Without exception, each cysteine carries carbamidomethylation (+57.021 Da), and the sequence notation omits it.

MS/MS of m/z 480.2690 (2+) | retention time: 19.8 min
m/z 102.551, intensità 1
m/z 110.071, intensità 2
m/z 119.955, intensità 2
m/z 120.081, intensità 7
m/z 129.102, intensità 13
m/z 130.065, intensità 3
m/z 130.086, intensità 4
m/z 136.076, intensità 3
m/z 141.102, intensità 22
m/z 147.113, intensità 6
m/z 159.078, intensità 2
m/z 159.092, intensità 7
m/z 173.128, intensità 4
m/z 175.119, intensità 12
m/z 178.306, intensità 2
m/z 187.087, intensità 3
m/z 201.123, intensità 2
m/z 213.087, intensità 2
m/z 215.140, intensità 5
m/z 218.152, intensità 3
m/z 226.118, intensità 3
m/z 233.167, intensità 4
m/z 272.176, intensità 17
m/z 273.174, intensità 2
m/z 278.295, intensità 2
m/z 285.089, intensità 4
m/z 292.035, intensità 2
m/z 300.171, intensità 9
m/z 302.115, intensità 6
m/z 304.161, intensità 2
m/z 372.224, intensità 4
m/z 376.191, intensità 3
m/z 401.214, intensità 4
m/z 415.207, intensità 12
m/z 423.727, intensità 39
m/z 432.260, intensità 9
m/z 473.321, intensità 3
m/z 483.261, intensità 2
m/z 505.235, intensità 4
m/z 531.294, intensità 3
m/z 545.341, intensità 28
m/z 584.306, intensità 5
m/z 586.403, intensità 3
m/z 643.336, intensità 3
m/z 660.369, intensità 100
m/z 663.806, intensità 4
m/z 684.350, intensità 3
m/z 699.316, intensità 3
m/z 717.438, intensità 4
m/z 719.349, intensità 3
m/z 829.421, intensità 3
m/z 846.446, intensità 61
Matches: {"IWDLKER": "99%"}
Mods: none
Elemental formula: C44H70N12O12
Calculated monoisotopic mass: 958.5236 Da
Precursor mass error: -0.2 ppm
Matched intensity: 65%
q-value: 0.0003
Protein match: Pre-mRNA-processing factor 19 (PRPF19, Q9UMS4)
Location: 376-382
Taxon: Homo sapiens
Neutral mass: 958.523 Da
Order not fixed by the main ion series: none
Fragment ions: 175.119 (y1+), 304.161 (y2+), 432.260 (y3+), 545.341 (y4+), 273.174 (y4++), 660.369 (y5+), 846.446 (y6+), 423.727 (y6++), 300.171 (b2+), 643.336 (y5-NH3+), 829.421 (y6-NH3+), 272.176 (a2+), 302.115 (internal WD), 159.092 (W immonium)

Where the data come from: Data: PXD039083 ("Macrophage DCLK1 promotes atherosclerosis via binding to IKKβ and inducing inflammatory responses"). Sample: Homo sapiens. Conditions of this sample: strain: HEK293T; material: cell lysate immunoprecipitate; genotype: Flag-DCLK1 overexpression; extract: co-immunoprecipitation. The protease here was trypsin. Precursors were fragmented using HCD; instrument: Q Exactive Plus.